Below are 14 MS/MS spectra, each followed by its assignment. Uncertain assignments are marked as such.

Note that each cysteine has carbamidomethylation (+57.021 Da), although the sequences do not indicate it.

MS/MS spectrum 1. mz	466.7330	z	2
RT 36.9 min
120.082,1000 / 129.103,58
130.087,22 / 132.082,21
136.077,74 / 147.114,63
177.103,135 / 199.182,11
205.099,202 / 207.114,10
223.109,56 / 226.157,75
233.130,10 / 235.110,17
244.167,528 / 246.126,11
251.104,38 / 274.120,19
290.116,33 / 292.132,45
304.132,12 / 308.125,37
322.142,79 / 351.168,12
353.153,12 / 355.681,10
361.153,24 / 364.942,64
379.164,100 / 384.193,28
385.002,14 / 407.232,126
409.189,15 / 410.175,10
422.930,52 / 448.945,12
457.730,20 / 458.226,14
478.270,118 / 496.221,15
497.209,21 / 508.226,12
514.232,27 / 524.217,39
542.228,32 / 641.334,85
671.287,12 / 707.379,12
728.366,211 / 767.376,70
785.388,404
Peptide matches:
#1 FGSYAYPK - 99%
Annotated peaks: y1 147.114; y2 244.167; y3 407.232; y4 478.270; y5 641.334; y6 728.366; y7 785.388; b2 205.099; b3 292.132; y1-H2O 129.103; y1-NH3 130.087; y2-H2O 226.157; y6-H2O^2+ 355.681; y7-H2O 767.376; y7-H2O^2+ 384.193; b3-H2O 274.120; b5-H2O 508.226; b6-H2O 671.287; a2 177.103; prec-H2O^2+ 457.730; internal YA-CO 207.114; internal SY-CO 223.109; internal YA 235.110; internal SY 251.104; internal GSY-H2O 290.116; internal SYA-H2O 304.132; internal GSY 308.125; internal SYA 322.142; internal GSYA 379.164; imm F 120.082; imm Y 136.077

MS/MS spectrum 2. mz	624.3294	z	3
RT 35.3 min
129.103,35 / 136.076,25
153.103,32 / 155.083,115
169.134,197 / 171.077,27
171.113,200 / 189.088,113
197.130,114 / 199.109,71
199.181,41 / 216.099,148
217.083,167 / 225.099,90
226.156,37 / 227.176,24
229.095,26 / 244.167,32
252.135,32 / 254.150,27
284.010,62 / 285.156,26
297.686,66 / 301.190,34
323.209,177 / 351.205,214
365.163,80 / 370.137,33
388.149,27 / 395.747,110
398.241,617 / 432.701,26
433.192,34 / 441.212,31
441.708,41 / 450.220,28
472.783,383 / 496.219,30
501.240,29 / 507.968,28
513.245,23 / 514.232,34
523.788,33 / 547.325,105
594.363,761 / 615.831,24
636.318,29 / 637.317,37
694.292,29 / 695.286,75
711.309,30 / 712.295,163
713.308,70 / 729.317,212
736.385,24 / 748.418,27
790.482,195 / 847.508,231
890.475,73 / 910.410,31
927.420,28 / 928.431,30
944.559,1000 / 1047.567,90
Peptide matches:
#1 SQGN[Deamidated]INNPTPGPVPVPGPK - 65%
#2 SQ[Deamidated]GNINNPTPGPVPVPGPK - 35%
Annotated peaks (top candidate): y2 244.167; y3 301.190; y4 398.241; y6 594.363; y6^2+ 297.686; y8 790.482; y8^2+ 395.747; y9 847.508; y10 944.559; y10^2+ 472.783; b2 216.099; b4 388.149; b7 729.317; b9 927.420; y1-H2O 129.103; y2-H2O 226.156; b4-H2O 370.137; b7-H2O 711.309; b7-NH3 712.295; internal PG 155.083; internal PV-CO 169.134; internal PT-CO 171.113; internal PV 197.130; internal PT 199.109; internal NN 229.095; internal PGP 252.135; internal GPV 254.150; internal PGPV 351.205; internal PGPVPV 547.325; b9 isotope 928.431

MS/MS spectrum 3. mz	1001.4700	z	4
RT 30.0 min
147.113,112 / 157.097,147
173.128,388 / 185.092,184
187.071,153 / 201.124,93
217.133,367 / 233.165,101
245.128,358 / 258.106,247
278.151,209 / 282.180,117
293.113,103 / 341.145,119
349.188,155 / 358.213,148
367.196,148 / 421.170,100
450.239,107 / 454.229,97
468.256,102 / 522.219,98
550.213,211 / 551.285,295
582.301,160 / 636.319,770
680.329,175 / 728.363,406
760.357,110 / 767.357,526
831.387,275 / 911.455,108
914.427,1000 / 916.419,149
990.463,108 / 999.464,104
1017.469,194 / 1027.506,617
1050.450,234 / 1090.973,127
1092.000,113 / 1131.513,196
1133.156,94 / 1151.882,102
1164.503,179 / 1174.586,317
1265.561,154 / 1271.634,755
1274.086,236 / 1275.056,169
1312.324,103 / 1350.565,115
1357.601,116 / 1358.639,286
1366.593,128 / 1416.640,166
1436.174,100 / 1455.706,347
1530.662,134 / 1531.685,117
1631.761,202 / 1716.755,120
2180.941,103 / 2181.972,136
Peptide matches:
#1 GEAYEPLAWNPEESTGGPHSAPPTAPSPFLFSETTAMK as its M+1 isotope - 90%
Annotated peaks: y1 147.113; y2 278.151; y3 349.188; y4 450.239; y5 551.285; y6 680.329; y7 767.357; y8 914.427; y9 1027.506; y10 1174.586; y11 1271.634; y11^2+ 636.319; y12 1358.639; y13 1455.706; y13^2+ 728.363; y17^2+ 911.455; y28^2+ 1436.174; b2 187.071; b3 258.106; b4 421.170; b5 550.213; b7 760.357; b8 831.387; b9 1017.469; b10 1131.513; b12 1357.601; b21 2180.941; b21^2+ 1090.973; b25^2+ 1274.086; b9-H2O 999.464; b25-NH3^2+ 1265.561; a5 522.219; internal PS-CO 157.097; internal PS 185.092; internal PF-CO 217.133; internal PF 245.128; internal PLA 282.180; internal YE 293.113; internal NPE 341.145; internal PFL 358.213; internal APPT 367.196; internal PTAPS 454.229; internal PLAW 468.256; internal PLAWN 582.301

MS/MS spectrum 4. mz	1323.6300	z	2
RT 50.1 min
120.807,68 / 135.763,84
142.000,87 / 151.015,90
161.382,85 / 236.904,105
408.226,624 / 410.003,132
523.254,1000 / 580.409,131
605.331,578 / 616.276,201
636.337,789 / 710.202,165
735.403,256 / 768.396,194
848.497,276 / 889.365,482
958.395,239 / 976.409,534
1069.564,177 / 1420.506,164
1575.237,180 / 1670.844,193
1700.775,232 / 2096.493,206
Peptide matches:
#1 IYSHDGTDSPPDADEVVIVLN[Deamidated]NFK - 90%
Annotated peaks: y3 408.226; y4 523.254; y5 636.337; y6 735.403; y7 848.497; y15 1670.844; b5 616.276; b8 889.365; b9 976.409; b9-H2O 958.395

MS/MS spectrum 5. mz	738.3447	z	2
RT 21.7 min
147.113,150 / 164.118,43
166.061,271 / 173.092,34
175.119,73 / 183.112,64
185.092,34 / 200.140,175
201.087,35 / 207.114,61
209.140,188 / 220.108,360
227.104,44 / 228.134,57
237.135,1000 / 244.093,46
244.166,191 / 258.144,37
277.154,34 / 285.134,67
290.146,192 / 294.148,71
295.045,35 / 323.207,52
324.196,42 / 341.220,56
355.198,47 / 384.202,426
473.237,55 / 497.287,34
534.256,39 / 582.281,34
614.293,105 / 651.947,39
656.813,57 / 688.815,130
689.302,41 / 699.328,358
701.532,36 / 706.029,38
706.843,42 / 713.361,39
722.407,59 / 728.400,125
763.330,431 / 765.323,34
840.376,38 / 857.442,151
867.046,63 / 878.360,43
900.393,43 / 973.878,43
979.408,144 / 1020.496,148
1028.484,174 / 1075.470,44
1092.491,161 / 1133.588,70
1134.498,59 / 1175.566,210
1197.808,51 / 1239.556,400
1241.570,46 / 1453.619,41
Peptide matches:
#1 VHFLTDPENEM[Oxidation]K - 99%
Annotated peaks: y1 147.113; y2 294.148; y6 763.330; y7 878.360; y8 979.408; y9 1092.491; y10 1239.556; y11^2+ 688.815; b2 237.135; b3 384.202; b4 497.287; b6 713.361; y4-CH4SO 473.237; y6-CH4SO 699.328; y9-CH4SO 1028.484; y9-NH3 1075.470; y10-CH4SO 1175.566; y11-CH4SO^2+ 656.813; a2 209.140; internal PE 227.104; internal EN 244.093; internal HF 285.134

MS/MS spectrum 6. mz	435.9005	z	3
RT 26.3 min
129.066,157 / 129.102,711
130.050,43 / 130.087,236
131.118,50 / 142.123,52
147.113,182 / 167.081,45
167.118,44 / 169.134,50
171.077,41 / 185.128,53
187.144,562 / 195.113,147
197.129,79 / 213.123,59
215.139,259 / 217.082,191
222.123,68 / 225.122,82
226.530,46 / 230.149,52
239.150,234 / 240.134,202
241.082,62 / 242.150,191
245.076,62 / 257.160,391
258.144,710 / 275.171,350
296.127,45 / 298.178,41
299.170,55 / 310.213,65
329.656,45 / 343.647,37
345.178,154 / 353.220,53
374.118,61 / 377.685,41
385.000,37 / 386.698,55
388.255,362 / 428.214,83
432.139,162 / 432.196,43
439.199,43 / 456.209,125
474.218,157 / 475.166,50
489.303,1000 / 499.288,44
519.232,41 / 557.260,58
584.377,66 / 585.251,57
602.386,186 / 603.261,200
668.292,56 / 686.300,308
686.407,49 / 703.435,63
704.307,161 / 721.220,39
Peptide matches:
#1 KTDEETLTLQK - 99%
Annotated peaks: y1 147.113; y2 275.171; y3 388.255; y4 489.303; y5 602.386; y6 703.435; b2 230.149; b3 345.178; b4 474.218; b5 603.261; b6 704.307; y1-H2O 129.102; y1-NH3 130.087; y2-H2O 257.160; y2-NH3 258.144; y5-H2O 584.377; y6-NH3 686.407; b2-NH3 213.123; b4-H2O 456.209; b5-H2O 585.251; b6-H2O 686.300; internal TL-CO 187.144; internal TL-H2O 197.129; internal TL 215.139; internal TD 217.082; internal LQ 242.150; internal DE 245.076; internal DEE 374.118; internal TDEE 475.166

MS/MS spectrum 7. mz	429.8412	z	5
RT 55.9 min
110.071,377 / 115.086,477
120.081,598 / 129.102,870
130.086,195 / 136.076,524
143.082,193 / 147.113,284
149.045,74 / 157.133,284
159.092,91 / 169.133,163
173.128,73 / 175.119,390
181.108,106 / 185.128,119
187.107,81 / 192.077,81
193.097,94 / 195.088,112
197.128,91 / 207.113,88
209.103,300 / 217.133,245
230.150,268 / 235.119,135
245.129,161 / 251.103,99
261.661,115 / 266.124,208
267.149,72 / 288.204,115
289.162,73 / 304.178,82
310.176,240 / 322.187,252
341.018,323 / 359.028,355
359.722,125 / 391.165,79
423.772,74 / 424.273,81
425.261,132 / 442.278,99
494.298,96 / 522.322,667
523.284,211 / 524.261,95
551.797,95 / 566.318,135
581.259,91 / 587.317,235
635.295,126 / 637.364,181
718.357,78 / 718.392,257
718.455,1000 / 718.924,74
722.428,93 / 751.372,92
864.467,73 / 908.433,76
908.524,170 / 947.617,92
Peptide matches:
#1 AALAHPFFQDVTKPVPHLR as its M+1 isotope - 90%
Annotated peaks: y1 175.119; y2 288.204; y3 425.261; y4^2+ 261.661; y6^2+ 359.722; y7^2+ 423.772; b2 143.082; a2 115.086; internal LAH 322.187; imm H 110.071; imm F 120.081; y7^2+ isotope 424.273

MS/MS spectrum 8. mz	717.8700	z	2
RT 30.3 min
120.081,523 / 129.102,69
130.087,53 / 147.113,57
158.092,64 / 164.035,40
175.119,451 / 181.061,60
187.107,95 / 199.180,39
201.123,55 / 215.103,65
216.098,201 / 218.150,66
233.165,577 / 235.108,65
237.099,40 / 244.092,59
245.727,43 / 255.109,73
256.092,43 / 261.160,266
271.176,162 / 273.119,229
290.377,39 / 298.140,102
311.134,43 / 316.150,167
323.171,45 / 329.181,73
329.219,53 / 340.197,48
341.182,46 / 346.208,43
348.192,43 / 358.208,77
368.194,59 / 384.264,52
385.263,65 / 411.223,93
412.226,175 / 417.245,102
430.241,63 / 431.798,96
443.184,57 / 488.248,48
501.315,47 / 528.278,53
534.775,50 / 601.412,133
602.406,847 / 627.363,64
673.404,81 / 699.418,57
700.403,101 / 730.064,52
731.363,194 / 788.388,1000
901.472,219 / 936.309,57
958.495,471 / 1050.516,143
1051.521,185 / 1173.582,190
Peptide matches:
#1 LFSQGIGGEQAQAK as its M+1 isotope - 90%
Annotated peaks: y1 147.113; y2 218.150; y3 346.208; y4 417.245; y7 731.363; y8 788.388; y9 901.472; y10 958.495; y12 1173.582; b2 261.160; b3 348.192; y1-H2O 129.102; y1-NH3 130.087; y2-NH3 201.123; y3-NH3 329.181; y5-NH3 528.278; y11-H2O^2+ 534.775; a2 233.165; internal SQ 216.098; internal FS 235.108; internal GGE 244.092; internal SQG-H2O 255.109; internal SQG 273.119; imm F 120.081

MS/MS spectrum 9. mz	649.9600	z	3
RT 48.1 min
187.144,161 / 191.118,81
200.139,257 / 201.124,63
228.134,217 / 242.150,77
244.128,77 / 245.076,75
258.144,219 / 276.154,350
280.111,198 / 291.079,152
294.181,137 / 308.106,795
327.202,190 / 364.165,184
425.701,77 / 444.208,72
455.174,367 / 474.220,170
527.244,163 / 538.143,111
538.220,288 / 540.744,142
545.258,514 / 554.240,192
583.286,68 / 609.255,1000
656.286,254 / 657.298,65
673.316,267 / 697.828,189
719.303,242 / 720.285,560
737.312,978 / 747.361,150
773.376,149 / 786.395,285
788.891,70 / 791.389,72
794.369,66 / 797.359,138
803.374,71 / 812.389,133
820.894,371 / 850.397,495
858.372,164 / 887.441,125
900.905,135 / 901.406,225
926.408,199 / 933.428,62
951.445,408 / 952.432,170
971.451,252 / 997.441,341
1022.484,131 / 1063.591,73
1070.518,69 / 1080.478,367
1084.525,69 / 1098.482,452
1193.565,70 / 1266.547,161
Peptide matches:
#1 FCFVKDEATLQAM[Oxidation]DEK - 90%
Annotated peaks: y2 276.154; y4 538.220; y5 609.255; y6 737.312; y7 850.397; y7^2+ 425.701; y8 951.445; y9 1022.484; y11 1266.547; y12^2+ 697.828; y13^2+ 747.361; y14^2+ 820.894; y15^2+ 900.905; b2 308.106; b3 455.174; b4 554.240; b6 797.359; b7 926.408; b8 997.441; b9 1098.482; y2-H2O 258.144; y4-CH4SO 474.220; y5-CH4SO 545.258; y6-CH4SO 673.316; y6-H2O 719.303; y6-NH3 720.285; y7-CH4SO 786.395; y8-CH4SO 887.441; y8-H2O 933.428; y14-CH4SO^2+ 788.891; y14-NH3^2+ 812.389; b9-H2O 1080.478; b9-H2O^2+ 540.744; b10-H2O 1193.565; a2 280.111; internal LQ 242.150; internal KD 244.128; internal DE 245.076; internal KDEA 444.208; y15^2+ isotope 901.406

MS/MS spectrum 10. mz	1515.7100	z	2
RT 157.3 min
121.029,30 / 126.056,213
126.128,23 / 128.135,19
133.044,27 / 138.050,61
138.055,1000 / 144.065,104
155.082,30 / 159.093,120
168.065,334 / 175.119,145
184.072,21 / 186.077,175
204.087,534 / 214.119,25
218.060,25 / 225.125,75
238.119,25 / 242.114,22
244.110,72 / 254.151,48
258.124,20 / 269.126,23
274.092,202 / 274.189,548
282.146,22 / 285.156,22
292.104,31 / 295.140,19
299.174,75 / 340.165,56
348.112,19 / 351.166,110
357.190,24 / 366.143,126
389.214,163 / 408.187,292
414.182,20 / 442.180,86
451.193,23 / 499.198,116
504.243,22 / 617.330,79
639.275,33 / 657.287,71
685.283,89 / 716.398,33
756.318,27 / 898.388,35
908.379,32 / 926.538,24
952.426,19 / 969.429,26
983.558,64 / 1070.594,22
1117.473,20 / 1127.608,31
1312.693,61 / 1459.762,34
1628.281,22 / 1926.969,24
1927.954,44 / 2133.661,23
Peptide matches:
#1 [Acetyl]-QLGCGWAMSAPGNAQFGQGSGPIVLDDVR - 90%
Annotated peaks: y1 175.119; y2 274.189; y3 389.214; y4 504.243; y5 617.330; y6 716.398; y8 926.538; y9 983.558; y10 1070.594; y11 1127.608; y13 1312.693; y14 1459.762; y19 1926.969; internal SGP 242.114; internal PGN 269.126; internal APGN 340.165; imm C(cam) 133.044; imm W 159.093

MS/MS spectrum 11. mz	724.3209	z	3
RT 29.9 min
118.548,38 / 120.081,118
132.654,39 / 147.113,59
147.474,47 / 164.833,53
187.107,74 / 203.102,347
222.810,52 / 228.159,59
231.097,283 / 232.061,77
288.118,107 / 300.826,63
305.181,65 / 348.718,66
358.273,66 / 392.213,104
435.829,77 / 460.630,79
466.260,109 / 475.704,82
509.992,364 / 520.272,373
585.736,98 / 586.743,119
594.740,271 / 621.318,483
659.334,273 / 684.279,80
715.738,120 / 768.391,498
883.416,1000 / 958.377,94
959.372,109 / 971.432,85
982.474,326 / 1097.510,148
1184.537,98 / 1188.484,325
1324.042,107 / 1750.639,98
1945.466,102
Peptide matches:
#1 TEGTAHSSNTSDVDFTGASSAK as its M+1 isotope - 90%
Annotated peaks: y1 147.113; y3 305.181; y4 392.213; y6 520.272; y7 621.318; y8 768.391; y9 883.416; y10 982.474; y11 1097.510; y12 1184.537; b2 231.097; b3 288.118; b12 1188.484; b12^2+ 594.740; b12-H2O^2+ 585.736; a2 203.102; imm F 120.081

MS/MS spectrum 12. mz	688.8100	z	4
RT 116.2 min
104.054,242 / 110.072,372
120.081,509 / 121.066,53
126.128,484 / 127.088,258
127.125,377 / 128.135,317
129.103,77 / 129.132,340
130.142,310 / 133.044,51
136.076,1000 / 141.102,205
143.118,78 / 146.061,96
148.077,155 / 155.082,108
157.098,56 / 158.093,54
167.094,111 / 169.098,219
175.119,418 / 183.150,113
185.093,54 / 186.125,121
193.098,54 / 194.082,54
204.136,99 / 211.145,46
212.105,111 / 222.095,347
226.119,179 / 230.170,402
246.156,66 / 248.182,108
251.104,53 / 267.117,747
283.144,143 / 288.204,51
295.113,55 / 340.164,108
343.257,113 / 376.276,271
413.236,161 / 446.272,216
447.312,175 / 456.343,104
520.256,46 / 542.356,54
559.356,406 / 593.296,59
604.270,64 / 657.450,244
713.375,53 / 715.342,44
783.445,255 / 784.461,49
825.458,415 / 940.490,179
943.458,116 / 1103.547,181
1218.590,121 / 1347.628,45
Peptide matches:
#1 [Acetyl]-M[Oxidation]YGPGGGKYFSTTEDYDHEITGLR - 90%
Annotated peaks: y1 175.119; y2 288.204; y4 446.272; y5 559.356; y7 825.458; y7^2+ 413.236; y8 940.490; y9 1103.547; y10 1218.590; y11 1347.628; y1-NH3 158.093; internal GPG 212.105; imm M 104.054; imm H 110.072; imm F 120.081; imm Y 136.076

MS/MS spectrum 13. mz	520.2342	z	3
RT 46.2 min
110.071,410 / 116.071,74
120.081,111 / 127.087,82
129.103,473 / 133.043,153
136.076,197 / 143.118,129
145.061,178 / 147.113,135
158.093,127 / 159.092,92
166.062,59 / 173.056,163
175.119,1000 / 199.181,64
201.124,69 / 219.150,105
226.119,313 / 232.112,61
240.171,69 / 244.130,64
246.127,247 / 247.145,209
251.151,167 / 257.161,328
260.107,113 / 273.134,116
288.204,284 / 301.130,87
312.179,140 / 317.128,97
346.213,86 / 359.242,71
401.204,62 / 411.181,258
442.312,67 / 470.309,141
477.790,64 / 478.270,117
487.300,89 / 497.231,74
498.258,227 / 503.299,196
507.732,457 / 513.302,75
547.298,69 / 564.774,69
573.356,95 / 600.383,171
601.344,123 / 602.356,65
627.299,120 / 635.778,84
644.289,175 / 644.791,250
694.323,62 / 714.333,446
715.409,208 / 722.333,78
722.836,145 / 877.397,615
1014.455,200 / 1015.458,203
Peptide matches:
#1 N[Deamidated]GVCLHYSEWHR - 99%
Annotated peaks: y1 175.119; y2 312.179; y3 498.258; y4 627.299; y5 714.333; y6 877.397; y7 1014.455; y7^2+ 507.732; y9^2+ 644.289; y11^2+ 722.333; b2 173.056; y1-NH3 158.093; y9-NH3^2+ 635.778; a2 145.061; a3 244.130; internal VC-CO 232.112; internal LH 251.151; internal VC 260.107; internal HY-CO 273.134; internal HY 301.130; internal GVC 317.128; internal CLH 411.181; imm H 110.071; imm C(cam) 133.043; imm Y 136.076; imm W 159.092; y9^2+ isotope 644.791; y7 isotope 1015.458

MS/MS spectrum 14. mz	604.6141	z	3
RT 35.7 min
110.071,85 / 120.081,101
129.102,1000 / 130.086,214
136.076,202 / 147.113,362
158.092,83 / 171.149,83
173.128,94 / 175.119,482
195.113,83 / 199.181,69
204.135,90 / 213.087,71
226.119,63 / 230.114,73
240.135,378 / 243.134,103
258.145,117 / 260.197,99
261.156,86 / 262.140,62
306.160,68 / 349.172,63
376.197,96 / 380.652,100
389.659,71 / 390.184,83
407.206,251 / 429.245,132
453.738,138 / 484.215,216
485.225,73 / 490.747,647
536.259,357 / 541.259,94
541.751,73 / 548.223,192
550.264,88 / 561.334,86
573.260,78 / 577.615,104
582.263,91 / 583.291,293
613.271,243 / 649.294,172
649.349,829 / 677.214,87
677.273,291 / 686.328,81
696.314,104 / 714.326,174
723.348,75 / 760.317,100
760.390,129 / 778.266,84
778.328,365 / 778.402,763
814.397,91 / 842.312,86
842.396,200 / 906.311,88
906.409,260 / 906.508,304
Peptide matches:
#1 RM[Oxidation]EDETQKELETMR - 99%
Annotated peaks: y1 175.119; y2 306.160; y3 407.206; y4 536.259; y7^2+ 453.738; b4 548.223; b6^2+ 389.659; b9^2+ 582.263; y1-NH3 158.092; y3-NH3 390.184; b4-CH4SO 484.215; b6-H2O^2+ 380.652

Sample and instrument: Sample origin: Homo sapiens. Digest: trypsin. Fragmentation method: HCD.